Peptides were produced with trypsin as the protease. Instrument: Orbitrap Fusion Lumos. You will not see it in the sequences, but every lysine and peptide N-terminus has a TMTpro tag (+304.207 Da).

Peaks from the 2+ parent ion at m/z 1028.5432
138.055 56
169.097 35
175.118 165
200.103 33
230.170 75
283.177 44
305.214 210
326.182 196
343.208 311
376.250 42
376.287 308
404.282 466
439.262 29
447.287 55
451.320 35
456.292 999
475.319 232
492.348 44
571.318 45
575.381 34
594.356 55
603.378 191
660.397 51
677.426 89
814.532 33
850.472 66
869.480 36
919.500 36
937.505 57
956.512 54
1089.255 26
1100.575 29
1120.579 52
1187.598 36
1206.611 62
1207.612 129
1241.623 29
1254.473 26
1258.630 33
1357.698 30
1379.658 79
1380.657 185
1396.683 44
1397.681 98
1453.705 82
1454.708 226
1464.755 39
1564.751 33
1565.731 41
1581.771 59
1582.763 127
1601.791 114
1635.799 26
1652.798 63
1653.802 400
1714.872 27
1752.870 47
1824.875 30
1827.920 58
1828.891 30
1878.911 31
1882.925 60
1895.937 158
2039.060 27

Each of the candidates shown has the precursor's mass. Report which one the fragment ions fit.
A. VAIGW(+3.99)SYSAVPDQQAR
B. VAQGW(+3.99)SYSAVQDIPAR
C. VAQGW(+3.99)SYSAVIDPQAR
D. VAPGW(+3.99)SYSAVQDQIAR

B

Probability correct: 90%
Assignments:
y1 175.118
y3 343.208
y4 456.292
y5 571.318
y8 869.480
y9 956.512
y11 1206.611
y12 1396.683
y13 1453.705
y14 1581.771
y15 1652.798
b1 404.282
b2 475.319
b3 603.378
b4 660.397
b5 850.472
b6 937.505
b7 1100.575
b8 1187.598
b9 1258.630
b10 1357.698
y3-NH3 326.182
y4-NH3 439.262
y12-NH3 1379.658
b6-H2O 919.500
a1 376.287
a3 575.381
int(PA) 169.097
int(AQ) 200.103
cleaved tag 305.214